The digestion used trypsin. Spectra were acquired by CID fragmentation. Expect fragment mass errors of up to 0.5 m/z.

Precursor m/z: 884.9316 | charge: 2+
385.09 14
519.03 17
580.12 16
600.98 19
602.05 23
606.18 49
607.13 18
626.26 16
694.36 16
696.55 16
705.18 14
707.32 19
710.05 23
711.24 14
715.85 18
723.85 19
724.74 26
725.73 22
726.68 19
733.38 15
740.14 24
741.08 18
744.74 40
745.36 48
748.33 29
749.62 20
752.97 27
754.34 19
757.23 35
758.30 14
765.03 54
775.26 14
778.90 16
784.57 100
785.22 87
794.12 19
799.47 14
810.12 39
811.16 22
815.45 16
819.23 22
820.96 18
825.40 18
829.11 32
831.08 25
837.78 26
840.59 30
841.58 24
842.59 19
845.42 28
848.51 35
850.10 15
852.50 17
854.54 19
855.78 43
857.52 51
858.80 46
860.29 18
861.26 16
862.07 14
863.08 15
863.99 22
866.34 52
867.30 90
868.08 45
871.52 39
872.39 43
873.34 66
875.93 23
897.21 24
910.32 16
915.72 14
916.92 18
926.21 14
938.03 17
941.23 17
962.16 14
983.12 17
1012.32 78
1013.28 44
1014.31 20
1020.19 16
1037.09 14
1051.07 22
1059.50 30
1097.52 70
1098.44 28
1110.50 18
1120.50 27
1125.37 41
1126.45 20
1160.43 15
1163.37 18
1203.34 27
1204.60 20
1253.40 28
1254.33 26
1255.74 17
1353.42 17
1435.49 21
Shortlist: {"LSSEVQIDSGFSALC[Carbamidomethyl]R": "99%"}
Mods: carbamidomethylation on C15
Molecular formula: C74H121N21O27S
Theoretical neutral mass: 1767.8461 Da
Precursor error: +1.4 ppm
Intensity explained: 24%
Backbone bonds with an ion: 8 of 15
Order taken from the database: L1-S2, S3-V5, G10-F11, A13-R16
Peaks accounted for: {"y14++": 785.22, "y9": 1012.32, "y5": 606.18, "y9 13C": 1013.28, "b8": 872.39, "y10": 1125.37, "y7": 810.12, "b7": 757.23, "y11": 1253.40, "y11 13C": 1254.33, "y8": 897.21, "prec-H2O++": 875.93, "y7 13C": 811.16, "y10 13C": 1126.45, "y5 13C": 607.13, "b11": 1163.37, "b9-H2O": 941.23, "y4": 519.03, "b6-H2O": 626.26, "b7 13C": 758.30}